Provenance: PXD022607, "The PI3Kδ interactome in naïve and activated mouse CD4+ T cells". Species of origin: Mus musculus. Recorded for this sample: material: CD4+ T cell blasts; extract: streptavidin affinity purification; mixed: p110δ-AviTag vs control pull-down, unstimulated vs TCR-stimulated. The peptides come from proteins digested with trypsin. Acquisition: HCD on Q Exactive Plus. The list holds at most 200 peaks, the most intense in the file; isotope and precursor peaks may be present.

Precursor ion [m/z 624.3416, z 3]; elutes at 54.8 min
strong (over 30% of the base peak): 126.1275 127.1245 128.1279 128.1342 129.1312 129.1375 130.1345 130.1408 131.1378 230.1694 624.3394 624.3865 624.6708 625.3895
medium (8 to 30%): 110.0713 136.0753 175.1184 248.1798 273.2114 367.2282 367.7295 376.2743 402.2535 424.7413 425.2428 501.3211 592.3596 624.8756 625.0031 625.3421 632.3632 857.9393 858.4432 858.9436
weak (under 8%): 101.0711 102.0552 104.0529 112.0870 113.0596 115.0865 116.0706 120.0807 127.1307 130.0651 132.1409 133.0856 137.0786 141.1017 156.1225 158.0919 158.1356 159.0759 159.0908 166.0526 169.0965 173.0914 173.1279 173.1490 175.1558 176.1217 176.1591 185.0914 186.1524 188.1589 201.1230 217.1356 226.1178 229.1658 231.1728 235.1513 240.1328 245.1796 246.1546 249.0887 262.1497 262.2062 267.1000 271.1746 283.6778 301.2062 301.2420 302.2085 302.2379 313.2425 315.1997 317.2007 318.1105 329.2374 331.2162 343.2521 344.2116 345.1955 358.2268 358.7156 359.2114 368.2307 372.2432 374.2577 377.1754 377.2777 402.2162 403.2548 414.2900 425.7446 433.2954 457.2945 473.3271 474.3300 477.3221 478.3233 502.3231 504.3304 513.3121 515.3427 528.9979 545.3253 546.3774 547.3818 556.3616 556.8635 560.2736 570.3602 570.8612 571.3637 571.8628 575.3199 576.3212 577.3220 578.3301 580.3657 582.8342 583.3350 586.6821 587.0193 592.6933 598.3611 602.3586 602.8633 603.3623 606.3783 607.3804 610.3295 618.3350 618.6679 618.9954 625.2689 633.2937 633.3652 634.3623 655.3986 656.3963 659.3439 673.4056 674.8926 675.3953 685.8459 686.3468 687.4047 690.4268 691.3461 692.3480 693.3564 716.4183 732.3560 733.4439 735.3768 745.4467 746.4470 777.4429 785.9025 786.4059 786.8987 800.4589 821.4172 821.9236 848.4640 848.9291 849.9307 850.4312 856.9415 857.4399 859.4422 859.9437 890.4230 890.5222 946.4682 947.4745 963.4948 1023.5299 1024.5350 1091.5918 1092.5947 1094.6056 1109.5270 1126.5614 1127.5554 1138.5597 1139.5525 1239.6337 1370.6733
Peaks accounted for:
| m/z | ion |
|---|---|
| 104.0529 | immonium M |
| 112.0870 | immonium R-NH3 |
| 126.1275 | reporter ion |
| 127.1245 | reporter ion |
| 127.1307 | reporter ion |
| 128.1279 | reporter ion |
| 128.1342 | reporter ion |
| 129.1312 | reporter ion |
| 129.1375 | reporter ion |
| 130.1345 | reporter ion |
| 130.1408 | reporter ion |
| 131.1378 | reporter ion |
| 132.1409 | reporter ion M+1 |
| 136.0753 | immonium Y |
| 137.0786 | immonium Y M+1 |
| 158.0919 | y1-NH3+ |
| 175.1184 | y1+ |
| 176.1217 | y1+ M+1 |
| 230.1694 | cleaved tag |
| 231.1728 | cleaved tag M+1 |
| 273.2114 | a1+ |
| 301.2062 | b1+ |
| 302.2085 | b1+ M+1 |
| 315.1997 | y3-NH3++ |
| 358.2268 | y4-H2O++ |
| 358.7156 | y4-NH3++ |
| 367.2282 | y4++ |
| 367.7295 | y4++ M+1 |
| 368.2307 | y4++ M+2 |
| 374.2577 | a2+ |
| 402.2535 | b2+ |
| 403.2548 | b2+ M+1 |
| 424.7413 | y5++ |
| 425.2428 | y5++ M+1 |
| 425.7446 | y5++ M+2 |
| 473.3271 | a3+ |
| 474.3300 | a3+ M+1 |
| 501.3211 | b3+ |
| 502.3231 | b3+ M+1 |
| 515.3427 | y2-NH3+ |
| 618.3350 | parent-H2O+++ |
| 618.6679 | parent-NH3+++ |
| 624.3394 | parent+++ |
| 624.6708 | parent+++ M+1 |
| 625.0031 | parent+++ M+2 |
| 625.3421 | parent+++ M+3 |
| 632.3632 | b4+ |
| 633.3652 | b4+ M+1 |
| 685.8459 | y9++ |
| 686.3468 | y9++ M+1 |
| 716.4183 | y4-NH3+ |
| 733.4439 | y4+ |
| 735.3768 | y10++ |
| 745.4467 | b5+ |
| 746.4470 | b5+ M+1 |
| 785.9025 | y11++ |
| 786.4059 | y11++ M+1 |
| 946.4682 | y6-NH3+ |
| 947.4745 | y6-NH3+ M+1 |
| 963.4948 | y6+ |
| 1023.5299 | b7+ |
| 1024.5350 | b7+ M+1 |
| 1109.5270 | y7-NH3+ |
| 1126.5614 | y7+ |
| 1127.5554 | y7+ M+1 |
| 1138.5597 | b8+ |
| 1239.6337 | y8+ |
| 1370.6733 | y9+ |
Possible sequences: {"[TMT6plex]-ATVMLYDDSNK[TMT6plex]R": 0.99}
Mods: a TMT 6/10/11-plex tag on the N-terminus and a TMT 6/10/11-plex tag on K11 | Calculated mass: 1870.0024 Da | Intensity explained: 65% | Bonds covered: 9 of 11 | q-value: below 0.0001 | Organism: Mus musculus | Measured neutral mass: 1870.003 Da